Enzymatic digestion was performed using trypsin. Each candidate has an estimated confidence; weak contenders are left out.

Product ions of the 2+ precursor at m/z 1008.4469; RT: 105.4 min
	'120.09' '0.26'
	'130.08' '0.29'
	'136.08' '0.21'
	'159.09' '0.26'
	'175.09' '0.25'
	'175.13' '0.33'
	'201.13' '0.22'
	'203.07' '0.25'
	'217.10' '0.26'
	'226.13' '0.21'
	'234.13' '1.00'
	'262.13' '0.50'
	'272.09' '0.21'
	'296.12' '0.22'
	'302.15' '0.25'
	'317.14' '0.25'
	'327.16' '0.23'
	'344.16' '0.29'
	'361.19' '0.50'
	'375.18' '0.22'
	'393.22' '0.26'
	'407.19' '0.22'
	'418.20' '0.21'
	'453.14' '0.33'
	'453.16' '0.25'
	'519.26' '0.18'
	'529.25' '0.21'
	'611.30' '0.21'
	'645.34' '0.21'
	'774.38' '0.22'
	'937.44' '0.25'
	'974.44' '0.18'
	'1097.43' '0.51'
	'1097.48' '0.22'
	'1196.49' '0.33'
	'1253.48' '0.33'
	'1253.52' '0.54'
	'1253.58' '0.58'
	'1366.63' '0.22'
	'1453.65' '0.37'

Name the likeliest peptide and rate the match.
NFVSDSLGVC[+57.0215]YEVQGGER (0.99)

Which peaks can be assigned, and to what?
a(2) 234.13
y(11) 1253.58
b(2) 262.13
b(3) 361.19
y(13) 1453.65
b(3)-NH3 344.16
internal GVC[+57.0215] 317.14
y(8) 937.44
y(12) 1366.63
y(7) 774.38
y(9) 1097.48
y(5)-NH3 529.25
imm. Y 136.08
y(4) 418.20
y(6) 645.34